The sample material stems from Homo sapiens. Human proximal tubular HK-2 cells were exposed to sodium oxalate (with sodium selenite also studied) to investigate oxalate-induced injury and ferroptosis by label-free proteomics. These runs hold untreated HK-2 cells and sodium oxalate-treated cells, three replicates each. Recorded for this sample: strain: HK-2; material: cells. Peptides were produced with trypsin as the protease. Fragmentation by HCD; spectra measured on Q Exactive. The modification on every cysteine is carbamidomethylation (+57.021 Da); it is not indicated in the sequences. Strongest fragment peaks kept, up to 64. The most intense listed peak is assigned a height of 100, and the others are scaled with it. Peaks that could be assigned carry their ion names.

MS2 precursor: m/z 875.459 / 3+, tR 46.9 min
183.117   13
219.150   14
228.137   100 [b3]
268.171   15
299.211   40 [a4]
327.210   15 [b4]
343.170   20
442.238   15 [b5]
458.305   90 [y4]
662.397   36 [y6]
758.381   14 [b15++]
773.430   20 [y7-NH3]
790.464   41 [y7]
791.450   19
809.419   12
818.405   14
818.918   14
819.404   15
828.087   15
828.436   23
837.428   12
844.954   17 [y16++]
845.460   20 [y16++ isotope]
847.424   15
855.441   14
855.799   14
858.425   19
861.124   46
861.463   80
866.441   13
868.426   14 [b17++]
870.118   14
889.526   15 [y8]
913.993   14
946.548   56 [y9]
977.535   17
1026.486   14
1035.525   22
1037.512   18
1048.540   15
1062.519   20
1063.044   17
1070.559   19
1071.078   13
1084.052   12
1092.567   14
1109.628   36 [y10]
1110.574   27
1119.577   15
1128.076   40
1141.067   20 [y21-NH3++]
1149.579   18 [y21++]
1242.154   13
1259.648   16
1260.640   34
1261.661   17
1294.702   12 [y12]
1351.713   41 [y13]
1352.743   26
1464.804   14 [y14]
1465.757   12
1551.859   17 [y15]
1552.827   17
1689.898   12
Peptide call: VGAVDADK[Carbamyl]HHSLGGQYGVQGFPTIK (prob. 65%); else none of these (prob. 35%)
Neutral mass: 2623.355 Da